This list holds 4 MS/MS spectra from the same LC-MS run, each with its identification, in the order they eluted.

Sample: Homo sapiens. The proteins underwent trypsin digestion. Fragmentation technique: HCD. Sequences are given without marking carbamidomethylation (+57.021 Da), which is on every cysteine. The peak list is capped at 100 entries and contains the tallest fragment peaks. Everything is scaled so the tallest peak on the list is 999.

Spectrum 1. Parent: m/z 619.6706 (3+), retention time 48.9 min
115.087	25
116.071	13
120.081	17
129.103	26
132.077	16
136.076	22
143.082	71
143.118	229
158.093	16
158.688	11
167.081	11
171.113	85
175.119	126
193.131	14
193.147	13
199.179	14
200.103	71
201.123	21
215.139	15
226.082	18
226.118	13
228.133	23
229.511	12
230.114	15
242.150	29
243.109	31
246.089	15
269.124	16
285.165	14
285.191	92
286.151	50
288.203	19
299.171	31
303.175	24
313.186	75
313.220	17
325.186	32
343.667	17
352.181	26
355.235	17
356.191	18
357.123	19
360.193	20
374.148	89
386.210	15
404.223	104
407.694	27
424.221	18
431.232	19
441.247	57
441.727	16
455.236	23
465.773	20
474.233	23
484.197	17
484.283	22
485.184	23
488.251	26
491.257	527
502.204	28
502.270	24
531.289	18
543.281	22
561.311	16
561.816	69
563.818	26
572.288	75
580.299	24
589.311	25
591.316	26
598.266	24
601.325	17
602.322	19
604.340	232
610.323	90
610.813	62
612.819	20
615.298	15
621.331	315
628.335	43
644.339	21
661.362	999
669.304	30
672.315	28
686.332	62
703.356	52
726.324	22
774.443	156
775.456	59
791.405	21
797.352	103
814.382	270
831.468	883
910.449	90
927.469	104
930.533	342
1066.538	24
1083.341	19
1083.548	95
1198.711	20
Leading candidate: AAGIQMNQIVGLGISTQR (confidence 99%)
Intensity explained: 77%
Order taken from the database: none
Marked peaks: {"175.119": "y1", "303.175": "y2", "404.223": "y3", "491.257": "y4", "604.340": "y5", "661.362": "y6", "774.443": "y7", "831.468": "y8", "930.533": "y9", "465.773": "y9++", "143.082": "b2", "200.103": "b3", "313.186": "b4", "441.247": "b5", "572.288": "b6", "686.332": "b7", "814.382": "b8", "927.469": "b9", "1083.548": "b11", "158.093": "y1-NH3", "285.165": "y2-H2O", "286.151": "y2-NH3", "386.210": "y3-H2O", "474.233": "y4-NH3", "644.339": "y6-NH3", "424.221": "b5-NH3", "669.304": "b7-NH3", "797.352": "b8-NH3", "910.449": "b9-NH3", "1066.538": "b11-NH3", "115.087": "a2", "285.191": "a4", "143.118": "internal GI-CO", "171.113": "internal GI", "201.123": "internal IS", "228.133": "internal GLG", "230.114": "internal TQ", "242.150": "internal IQ", "243.109": "internal NQ", "246.089": "internal MN", "299.171": "internal GIQ", "356.191": "internal NQI", "374.148": "internal QMN", "502.204": "internal QMNQ"}

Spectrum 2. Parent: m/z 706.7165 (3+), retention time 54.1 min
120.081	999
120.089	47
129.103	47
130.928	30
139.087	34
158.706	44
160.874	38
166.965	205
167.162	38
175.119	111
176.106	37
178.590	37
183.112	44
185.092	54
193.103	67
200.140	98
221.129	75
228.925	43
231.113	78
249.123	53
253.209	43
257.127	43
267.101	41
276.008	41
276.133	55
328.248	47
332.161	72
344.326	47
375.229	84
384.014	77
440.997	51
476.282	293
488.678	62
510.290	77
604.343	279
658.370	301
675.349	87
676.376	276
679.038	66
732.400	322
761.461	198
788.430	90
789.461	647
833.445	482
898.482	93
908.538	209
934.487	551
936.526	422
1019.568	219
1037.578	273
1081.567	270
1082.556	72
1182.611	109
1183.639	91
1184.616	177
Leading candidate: RLFTASLFTFTTQQTSLR (confidence 99%)
Intensity explained: 74%
Order taken from the database: R1-S6, T15-L17
Marked peaks: {"175.119": "y1", "476.282": "y4", "604.343": "y5", "732.400": "y6", "833.445": "y7", "934.487": "y8", "1081.567": "y9", "1182.611": "y10", "676.376": "b6", "789.461": "b7", "936.526": "b8", "1037.578": "b9", "658.370": "b6-H2O", "1019.568": "b9-H2O", "510.290": "b9-H2O++", "761.461": "a7", "908.538": "a8", "221.129": "internal FT-CO", "231.113": "internal FT-H2O", "249.123": "internal FT", "120.081": "immonium F"}

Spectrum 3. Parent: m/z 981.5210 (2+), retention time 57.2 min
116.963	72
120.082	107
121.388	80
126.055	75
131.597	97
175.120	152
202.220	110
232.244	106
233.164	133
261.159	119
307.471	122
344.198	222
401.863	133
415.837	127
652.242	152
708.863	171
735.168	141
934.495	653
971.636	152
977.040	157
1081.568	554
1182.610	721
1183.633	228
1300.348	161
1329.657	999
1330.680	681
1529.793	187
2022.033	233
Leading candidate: LFTASLFTFTTQQTSLR (confidence 90%)
Intensity explained: 42%
Order taken from the database: L1-F2, T3-A4, S5-F7, T10-L16
Marked peaks: {"175.120": "y1", "934.495": "y8", "1081.568": "y9", "1182.610": "y10", "1529.793": "y13", "261.159": "b2", "344.198": "b3-H2O", "233.164": "a2", "120.082": "immonium F"}

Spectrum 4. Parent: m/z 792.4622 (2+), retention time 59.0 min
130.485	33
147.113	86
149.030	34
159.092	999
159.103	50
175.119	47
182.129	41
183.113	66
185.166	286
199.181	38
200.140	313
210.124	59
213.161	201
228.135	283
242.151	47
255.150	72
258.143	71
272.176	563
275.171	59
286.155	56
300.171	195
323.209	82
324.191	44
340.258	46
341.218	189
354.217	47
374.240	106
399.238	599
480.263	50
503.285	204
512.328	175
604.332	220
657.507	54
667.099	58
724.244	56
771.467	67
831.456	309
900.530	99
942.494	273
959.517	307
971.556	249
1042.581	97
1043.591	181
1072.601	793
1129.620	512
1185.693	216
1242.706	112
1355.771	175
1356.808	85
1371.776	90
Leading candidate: LVWILQNLTEVQK (confidence 99%)
Intensity explained: 71%
Order taken from the database: L1-V2, N7-L8
Marked peaks: {"147.113": "y1", "275.171": "y2", "374.240": "y3", "503.285": "y4", "604.332": "y5", "831.456": "y7", "959.517": "y8", "480.263": "y8++", "1072.601": "y9", "1185.693": "y10", "1371.776": "y11", "213.161": "b2", "399.238": "b3", "512.328": "b4", "258.143": "y2-NH3", "942.494": "y8-NH3", "185.166": "a2", "200.140": "internal NL-CO", "228.135": "internal NL", "242.151": "internal LQ", "272.176": "internal WI-CO", "286.155": "internal VW", "300.171": "internal WI", "159.092": "immonium W"}